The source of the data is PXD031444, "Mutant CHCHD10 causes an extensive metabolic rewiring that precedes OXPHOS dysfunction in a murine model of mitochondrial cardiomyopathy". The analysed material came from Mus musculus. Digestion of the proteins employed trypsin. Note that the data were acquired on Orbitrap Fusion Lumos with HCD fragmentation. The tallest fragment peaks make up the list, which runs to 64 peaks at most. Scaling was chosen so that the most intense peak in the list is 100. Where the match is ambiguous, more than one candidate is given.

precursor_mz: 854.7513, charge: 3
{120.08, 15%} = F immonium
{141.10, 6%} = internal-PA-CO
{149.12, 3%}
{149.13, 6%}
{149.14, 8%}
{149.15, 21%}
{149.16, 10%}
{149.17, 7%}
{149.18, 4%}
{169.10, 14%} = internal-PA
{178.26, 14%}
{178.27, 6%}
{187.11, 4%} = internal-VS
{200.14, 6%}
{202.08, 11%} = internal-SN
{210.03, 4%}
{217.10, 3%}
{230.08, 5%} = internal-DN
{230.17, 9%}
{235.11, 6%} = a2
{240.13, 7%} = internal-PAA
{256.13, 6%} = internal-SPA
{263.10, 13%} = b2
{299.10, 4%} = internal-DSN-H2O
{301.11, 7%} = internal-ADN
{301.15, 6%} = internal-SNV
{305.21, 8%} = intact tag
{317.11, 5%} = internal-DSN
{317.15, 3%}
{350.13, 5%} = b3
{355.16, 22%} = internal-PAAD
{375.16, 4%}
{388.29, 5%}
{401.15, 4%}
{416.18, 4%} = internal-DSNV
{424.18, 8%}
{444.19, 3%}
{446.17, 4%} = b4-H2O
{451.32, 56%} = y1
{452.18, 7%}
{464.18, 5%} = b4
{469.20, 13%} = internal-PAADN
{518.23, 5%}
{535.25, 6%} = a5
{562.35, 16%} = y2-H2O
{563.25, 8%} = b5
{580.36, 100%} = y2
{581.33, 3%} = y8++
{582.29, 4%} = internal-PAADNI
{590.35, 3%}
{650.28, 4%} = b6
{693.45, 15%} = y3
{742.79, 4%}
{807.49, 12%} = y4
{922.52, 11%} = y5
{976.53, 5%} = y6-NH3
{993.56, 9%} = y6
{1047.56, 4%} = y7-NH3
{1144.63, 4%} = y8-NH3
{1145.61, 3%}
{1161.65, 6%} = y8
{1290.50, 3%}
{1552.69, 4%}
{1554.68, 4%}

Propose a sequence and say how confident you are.
  FDSNVSGQSSFGTSPAADNIEK(tmtpro) - near certain, 99%

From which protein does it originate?
OCIA domain-containing protein 1 (Ociad1, Q9CRD0), residues 134 to 155.

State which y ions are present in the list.
y1, y2, y3, y4, y5, y6 and y8.